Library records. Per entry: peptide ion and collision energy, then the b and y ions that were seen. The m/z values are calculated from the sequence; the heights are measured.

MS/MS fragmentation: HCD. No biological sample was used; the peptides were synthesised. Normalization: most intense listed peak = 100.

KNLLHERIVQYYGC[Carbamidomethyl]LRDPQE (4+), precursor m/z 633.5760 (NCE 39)
148.06 100 y1
243.15 12 b2
276.12 3 y2
356.23 15 b3
368.56 4 b9(3+)
373.17 11 y3
411.25 13 b10(3+)
446.26 30 b7(2+)
469.31 12 b4
502.80 17 b8(2+)
552.34 48 b9(2+)
606.37 6 b5
616.37 98 b10(2+)
697.90 29 b11(2+)
720.38 11 b17(3+)
735.41 6 b6
757.38 13 y6
779.43 3 b12(2+)
807.94 4 b13(2+)
917.41 9 y7
944.50 13 b15(2+)
974.44 30 y8
1103.67 9 b9
1231.73 6 b10

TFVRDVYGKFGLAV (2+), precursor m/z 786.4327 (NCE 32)
118.09 4 y1
189.12 25 y2
249.12 30 b2
302.21 5 y3
348.19 6 b3
504.29 16 b4
506.30 8 y5
533.79 7 b9(2+)
607.32 40 b10(2+)
619.32 30 b5
634.39 6 y6
635.83 70 b11(2+)
662.37 4 y12(2+)
691.41 13 y7
692.37 30 b12(2+)
718.39 51 b6
727.89 26 b13(2+)
854.48 11 y8
881.45 100 b7
938.47 68 b8
1066.57 79 b9
1213.64 15 b10
1270.66 11 b11
1323.74 4 y12
1383.74 3 b12

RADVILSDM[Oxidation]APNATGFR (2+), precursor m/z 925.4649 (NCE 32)
175.12 31 y1
228.15 12 b2
322.19 3 y2
343.17 100 b3
379.21 13 y3
442.24 14 b4
480.26 5 y4
509.26 2 b9(2+)
551.29 5 y5
555.32 13 b5
593.30 1 b11(2+)
648.31 4 y12(2+)
665.34 1 y6
668.41 12 b6
685.84 3 b13(2+)
755.44 5 b7
762.39 15 y7
833.43 14 y8
870.47 96 b8
980.46 25 y9
1017.50 3 b9
1088.54 7 b10
1095.49 1 y10
1295.60 4 y12
1299.64 1 b12
1370.67 1 b13
1408.69 4 y13
1507.76 8 y14
1675.81 1 b16
1693.82 2 y16

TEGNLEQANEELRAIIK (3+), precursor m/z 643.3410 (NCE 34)
147.11 50 y1
187.14 2 y3(2+)
231.10 100 b2
260.20 44 y2
288.12 18 b3
357.26 2 y6(2+)
373.28 4 y3
402.16 13 b4
421.78 1 y7(2+)
444.32 8 y4
486.30 3 y8(2+)
515.25 8 b5
543.32 8 y9(2+)
578.84 24 y10(2+)
600.42 12 y5
642.87 35 y11(2+)
644.29 2 b6
707.39 51 y12(2+)
713.50 15 y6
763.93 27 y13(2+)
820.95 7 y14(2+)
842.55 14 y7
849.46 66 y15(2+)
913.98 6 y16(2+)
971.59 13 y8
1085.63 24 y9
1156.67 32 y10
1284.73 16 y11
1413.77 9 y12

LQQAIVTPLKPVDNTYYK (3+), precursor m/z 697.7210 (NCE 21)
147.11 5 y1
242.15 40 b2
370.21 7 b3
441.25 4 b4
554.33 6 b5
669.36 11 y11(2+)
688.33 21 y5
719.88 8 y12(2+)
769.42 15 y13(2+)
825.96 13 y14(2+)
861.48 30 y15(2+)
925.51 100 y16(2+)
999.48 7 y8

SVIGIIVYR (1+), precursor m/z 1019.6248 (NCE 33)
175.12 68 y1
187.11 12 b2
300.19 13 b3
338.18 15 y2
357.21 100 b4
437.25 13 y3
470.30 67 b5
550.33 6 y4
583.38 35 b6
682.45 10 b7
720.44 9 y6
833.52 4 y7
845.51 4 b8

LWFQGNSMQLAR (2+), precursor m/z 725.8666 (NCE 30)
175.12 8 y1
246.16 7 y2
300.17 63 b2
359.24 7 y3
447.24 5 b3
487.30 6 y4
502.75 1 y9(2+)
575.30 1 b4
576.28 5 y10(2+)
618.34 7 y5
632.32 1 b5
669.32 4 y11(2+)
705.37 12 y6
819.41 14 y7
876.44 83 y8
1004.49 56 y9
1151.56 100 y10
1337.64 1 y11

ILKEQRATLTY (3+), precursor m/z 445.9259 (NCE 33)
182.08 100 y1
227.18 15 b2
283.13 16 y2
384.74 2 b6(2+)
420.26 3 b7(2+)
470.78 20 b8(2+)
484.31 3 b4
527.32 9 b9(2+)
577.85 3 b10(2+)
768.47 2 b6
839.51 2 b7
940.56 16 b8
981.50 1 y8
1053.64 4 b9

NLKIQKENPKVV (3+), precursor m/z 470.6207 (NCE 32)
118.09 56 y1
217.15 46 y2
228.13 32 b2
427.76 17 b7(2+)
442.30 83 y4
469.31 23 b4
471.27 76 y8(2+)
527.82 30 y9(2+)
556.35 27 y5
591.86 100 y10(2+)
597.35 30 b10(2+)
648.41 19 y11(2+)
685.39 25 y6
813.48 38 y7
941.54 31 y8
968.55 17 b8

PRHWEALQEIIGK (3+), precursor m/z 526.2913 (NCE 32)
147.11 13 y1
196.11 2 b3(2+)
204.13 56 y2
254.16 17 b2
289.15 22 b4(2+)
317.22 35 y3
344.21 2 y6(2+)
353.67 81 b5(2+)
389.19 100 b6(2+)
391.22 51 b3
400.75 3 y7(2+)
430.30 16 y4
445.74 21 b7(2+)
509.76 31 b8(2+)
559.34 28 y5
574.29 70 b9(2+)
577.30 19 b4
593.83 1 y10(2+)
630.83 11 b10(2+)
662.36 2 y11(2+)
687.40 36 y6
706.34 23 b5
715.88 1 b12(2+)
740.41 2 y12(2+)
777.38 39 b6
800.49 20 y7
871.52 22 y8
890.46 18 b7
1000.57 6 y9
1018.52 2 b8
1147.56 9 b9
1186.65 1 y10
1260.65 3 b10

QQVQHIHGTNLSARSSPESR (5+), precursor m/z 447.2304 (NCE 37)
175.12 26 y1
244.63 6 y4(2+)
257.12 4 b2
262.15 71 y2
356.19 3 b3
391.19 11 y3
409.71 3 y7(2+)
436.23 11 b7(2+)
445.23 28 y8(2+)
484.25 5 b4
488.25 17 y4
488.74 100 y9(2+)
500.25 4 y14(3+)
545.29 14 y10(2+)
575.28 11 y5
602.31 5 y11(2+)
662.31 19 y6
672.34 3 b12(2+)
681.34 9 y13(2+)
749.87 7 y14(2+)